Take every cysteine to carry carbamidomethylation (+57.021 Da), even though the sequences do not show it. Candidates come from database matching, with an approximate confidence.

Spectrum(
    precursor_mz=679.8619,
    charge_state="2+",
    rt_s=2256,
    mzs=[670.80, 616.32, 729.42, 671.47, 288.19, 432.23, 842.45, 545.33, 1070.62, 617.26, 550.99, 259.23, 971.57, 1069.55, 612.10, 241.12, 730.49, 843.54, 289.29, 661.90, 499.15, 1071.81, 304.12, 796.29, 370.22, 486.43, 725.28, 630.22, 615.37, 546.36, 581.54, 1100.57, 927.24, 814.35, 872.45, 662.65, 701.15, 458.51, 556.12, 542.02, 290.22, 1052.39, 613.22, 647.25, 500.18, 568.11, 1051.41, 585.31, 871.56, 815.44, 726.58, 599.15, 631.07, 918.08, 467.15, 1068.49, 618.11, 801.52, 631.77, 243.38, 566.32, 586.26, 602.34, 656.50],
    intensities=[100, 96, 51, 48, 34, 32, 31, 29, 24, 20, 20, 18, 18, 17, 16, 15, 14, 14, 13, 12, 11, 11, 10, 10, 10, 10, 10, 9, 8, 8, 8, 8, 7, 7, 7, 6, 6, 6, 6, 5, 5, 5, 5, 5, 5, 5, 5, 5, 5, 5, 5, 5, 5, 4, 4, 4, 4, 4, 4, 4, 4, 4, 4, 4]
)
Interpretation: EEEELIALKER
Assignment confidence: 99%
Modifications: none; Elemental formula: C58H99N15O22; Monoisotopic mass: 1357.7089 Da; Precursor error: +0.2 ppm; Backbone bonds with an ion: 9 of 10; Source protein: Troponin T, fast skeletal muscle (Tnnt3, Q9QZ47)
Marked peaks: 241.12: b2-H2O, 304.12: y2, 370.22: b3-H2O, 432.23: y3, 486.43: y8++, 499.15: b4-H2O, 500.18: b4-H2O 13C, 545.33: y4, 546.36: y4 13C, 550.99: y9++, 615.37: y10++, 616.32: y5, 617.26: y5 13C, 630.22: b5, 631.07: b5 13C, 670.80: p-H2O++, 725.28: b6-H2O, 729.42: y6, 730.49: y6 13C, 796.29: b7-H2O, 814.35: b7, 815.44: b7 13C, 842.45: y7, 843.54: y7 13C, 971.57: y8, 1100.57: y9

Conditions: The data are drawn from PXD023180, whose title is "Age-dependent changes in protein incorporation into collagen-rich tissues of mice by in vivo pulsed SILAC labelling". Derived from Mus musculus. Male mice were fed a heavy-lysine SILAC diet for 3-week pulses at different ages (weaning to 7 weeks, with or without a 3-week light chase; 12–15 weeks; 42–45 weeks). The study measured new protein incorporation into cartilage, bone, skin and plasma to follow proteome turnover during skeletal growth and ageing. Experimental condition: treatment: pulsed SILAC heavy lysine diet. The protease used was trypsin. Fragmentation method: CID. Low-resolution MS/MS; allow 0.5 m/z on fragment masses.